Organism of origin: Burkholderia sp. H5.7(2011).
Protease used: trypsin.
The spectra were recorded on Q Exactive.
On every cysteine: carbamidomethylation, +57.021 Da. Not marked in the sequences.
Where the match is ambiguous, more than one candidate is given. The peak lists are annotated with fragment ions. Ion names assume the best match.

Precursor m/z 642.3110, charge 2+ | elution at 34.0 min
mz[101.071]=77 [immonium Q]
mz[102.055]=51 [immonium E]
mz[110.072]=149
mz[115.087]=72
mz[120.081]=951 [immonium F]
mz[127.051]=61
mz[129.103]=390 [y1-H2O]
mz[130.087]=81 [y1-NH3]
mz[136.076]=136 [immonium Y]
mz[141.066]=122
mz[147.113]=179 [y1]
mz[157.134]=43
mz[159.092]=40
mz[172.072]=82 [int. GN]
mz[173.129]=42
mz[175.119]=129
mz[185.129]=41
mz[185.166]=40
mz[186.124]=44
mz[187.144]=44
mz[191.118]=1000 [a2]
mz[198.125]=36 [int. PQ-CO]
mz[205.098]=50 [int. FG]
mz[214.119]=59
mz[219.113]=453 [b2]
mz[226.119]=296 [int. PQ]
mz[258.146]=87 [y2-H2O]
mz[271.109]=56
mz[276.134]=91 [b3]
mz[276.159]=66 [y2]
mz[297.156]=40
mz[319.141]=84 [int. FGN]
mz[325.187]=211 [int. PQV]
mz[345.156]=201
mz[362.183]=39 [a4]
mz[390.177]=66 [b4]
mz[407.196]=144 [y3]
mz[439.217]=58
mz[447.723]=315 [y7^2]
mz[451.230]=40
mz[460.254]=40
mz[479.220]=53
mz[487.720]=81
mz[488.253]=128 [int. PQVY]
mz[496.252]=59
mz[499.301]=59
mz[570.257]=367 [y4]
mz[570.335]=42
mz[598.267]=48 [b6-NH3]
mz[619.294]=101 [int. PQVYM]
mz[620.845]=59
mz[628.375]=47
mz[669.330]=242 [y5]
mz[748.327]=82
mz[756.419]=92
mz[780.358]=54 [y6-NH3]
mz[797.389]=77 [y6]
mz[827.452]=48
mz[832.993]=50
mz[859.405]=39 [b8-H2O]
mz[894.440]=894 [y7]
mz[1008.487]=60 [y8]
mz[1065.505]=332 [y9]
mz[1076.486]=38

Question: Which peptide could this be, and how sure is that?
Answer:
#1 AFGNPQVYMEK	near certain, 99%

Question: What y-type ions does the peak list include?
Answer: y1, y2, y3, y4, y5, y6, y7, y8 and y9.

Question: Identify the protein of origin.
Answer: Biotin carboxylase (accC, A0AA89CHN6, Burkholderia cepacia), residues 192 to 202 (not unique: other genes encoding it, 4).

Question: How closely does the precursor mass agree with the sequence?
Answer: Taking 642.3081 as the calculated m/z, the error equals +4.5 ppm.